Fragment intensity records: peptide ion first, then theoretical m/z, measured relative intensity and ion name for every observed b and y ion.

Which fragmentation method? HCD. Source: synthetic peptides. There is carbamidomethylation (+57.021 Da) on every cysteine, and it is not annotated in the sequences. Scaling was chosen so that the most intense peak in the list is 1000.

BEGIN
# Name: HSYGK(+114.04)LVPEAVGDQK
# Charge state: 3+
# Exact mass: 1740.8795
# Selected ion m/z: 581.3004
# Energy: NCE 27
Peak m/z|height|Ion
147.113|20|y1
225.098|40|b2
275.171|60|y2
344.164|20|b5++
388.162|20|b3
390.198|10|y3
400.706|140|b6++
422.214|450|y8++
445.183|10|b4
447.220|70|y4
450.240|210|b7++
471.748|30|y9++
498.767|20|b8++
546.288|50|y5
563.288|20|b9++
598.807|10|b10++
617.325|120|y6
687.321|140|b5
746.368|60|y7
800.405|160|b6
843.421|1000|y8
899.473|230|b7
942.489|40|y9
END

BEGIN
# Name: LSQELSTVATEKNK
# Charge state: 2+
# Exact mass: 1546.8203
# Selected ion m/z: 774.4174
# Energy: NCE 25
Peak m/z|height|Ion
458.225|333|b4
674.359|667|y12++
690.378|667|y6
717.875|667|y13++
977.526|1000|y9
1090.610|333|y10
END

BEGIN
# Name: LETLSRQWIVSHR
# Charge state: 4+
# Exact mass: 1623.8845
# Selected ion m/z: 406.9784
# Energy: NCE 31
Peak m/z|height|Ion
156.593|20|y2++
175.119|260|y1
243.134|160|b2
249.643|50|y4++
306.185|20|y5++
312.178|90|y2
344.182|20|b3
399.210|700|y3
414.732|10|b7++
463.254|10|y7++
498.278|1000|y4
507.772|10|b8++
584.820|690|y9++
611.362|180|y5
641.362|350|y10++
691.886|90|y11++
700.399|70|b6
797.442|40|y6
828.457|50|b7
925.500|30|y7
1014.537|40|b8
END

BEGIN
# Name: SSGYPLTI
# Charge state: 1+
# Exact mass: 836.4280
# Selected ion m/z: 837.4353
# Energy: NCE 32
Peak m/z|height|Ion
132.102|10|y1
175.071|40|b2
232.093|120|b3
233.150|460|y2
346.234|70|y3
395.156|100|b4
443.286|1000|y4
492.209|90|b5
605.293|80|b6
606.350|50|y5
706.341|40|b7
END